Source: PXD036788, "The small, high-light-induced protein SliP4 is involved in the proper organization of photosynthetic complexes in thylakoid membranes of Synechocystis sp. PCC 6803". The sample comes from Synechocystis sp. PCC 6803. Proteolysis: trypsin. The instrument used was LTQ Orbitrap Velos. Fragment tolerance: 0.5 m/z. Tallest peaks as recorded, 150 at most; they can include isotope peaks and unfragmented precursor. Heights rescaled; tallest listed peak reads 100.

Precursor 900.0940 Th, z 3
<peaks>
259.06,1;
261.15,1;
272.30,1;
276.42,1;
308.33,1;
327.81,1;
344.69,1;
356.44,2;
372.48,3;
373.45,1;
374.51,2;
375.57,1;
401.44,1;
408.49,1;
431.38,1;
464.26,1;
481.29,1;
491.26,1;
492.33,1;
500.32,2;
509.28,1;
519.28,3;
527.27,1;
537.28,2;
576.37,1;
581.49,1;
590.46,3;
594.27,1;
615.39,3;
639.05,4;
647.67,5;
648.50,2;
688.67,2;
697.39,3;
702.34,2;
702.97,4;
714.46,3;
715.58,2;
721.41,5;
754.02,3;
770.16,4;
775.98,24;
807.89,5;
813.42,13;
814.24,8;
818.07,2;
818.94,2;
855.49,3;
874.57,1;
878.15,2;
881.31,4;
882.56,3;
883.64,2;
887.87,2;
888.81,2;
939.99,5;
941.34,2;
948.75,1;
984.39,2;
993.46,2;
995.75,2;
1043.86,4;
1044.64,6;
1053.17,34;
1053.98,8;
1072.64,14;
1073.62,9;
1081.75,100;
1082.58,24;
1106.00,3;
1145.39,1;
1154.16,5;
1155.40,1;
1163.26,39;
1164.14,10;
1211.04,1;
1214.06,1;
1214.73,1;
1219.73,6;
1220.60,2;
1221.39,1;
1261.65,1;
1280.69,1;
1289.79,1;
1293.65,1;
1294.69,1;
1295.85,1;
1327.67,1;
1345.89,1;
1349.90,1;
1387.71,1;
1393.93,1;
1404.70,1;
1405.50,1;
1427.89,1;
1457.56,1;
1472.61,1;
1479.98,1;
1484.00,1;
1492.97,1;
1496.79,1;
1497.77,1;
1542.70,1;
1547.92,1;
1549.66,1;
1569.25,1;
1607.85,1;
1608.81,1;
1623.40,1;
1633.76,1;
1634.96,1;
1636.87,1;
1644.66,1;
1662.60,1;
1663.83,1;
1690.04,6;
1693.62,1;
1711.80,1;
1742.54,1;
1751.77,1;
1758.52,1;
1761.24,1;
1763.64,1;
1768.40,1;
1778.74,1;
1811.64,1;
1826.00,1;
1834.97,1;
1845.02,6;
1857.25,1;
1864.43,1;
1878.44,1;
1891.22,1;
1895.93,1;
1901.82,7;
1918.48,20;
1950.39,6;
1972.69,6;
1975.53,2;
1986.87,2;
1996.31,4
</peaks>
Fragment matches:
* 615.39 = y5
* 714.46 = y6
* 590.46 = y10²⁺
* 754.02 = y13²⁺
* 939.99 = y16²⁺
* 1053.17 = y18²⁺
* 1081.75 = y19²⁺
* 721.41 = y19³⁺
* 1163.26 = y20²⁺
* 775.98 = y20³⁺
* 1219.73 = y21²⁺
* 813.42 = y21³⁺
* 702.97 = b12²⁺
* 639.05 = y11-H2O²⁺
* 1072.64 = y19-H2O²⁺
* 1154.16 = y20-H2O²⁺
* 519.28 = b4-H2O
* 715.58 = y6+i
Possible peptides:
1. EMLYGPENEELVN[Deamidated]HTNLVDVEPR, low
2. EMLYGPENEELVNHTN[Deamidated]LVDVEPR, very low
3. EMLYGPEN[Deamidated]EELVNHTNLVDVEPR, very low
Protein's organism: Synechocystis sp.; Observed mass: 2697.260 Da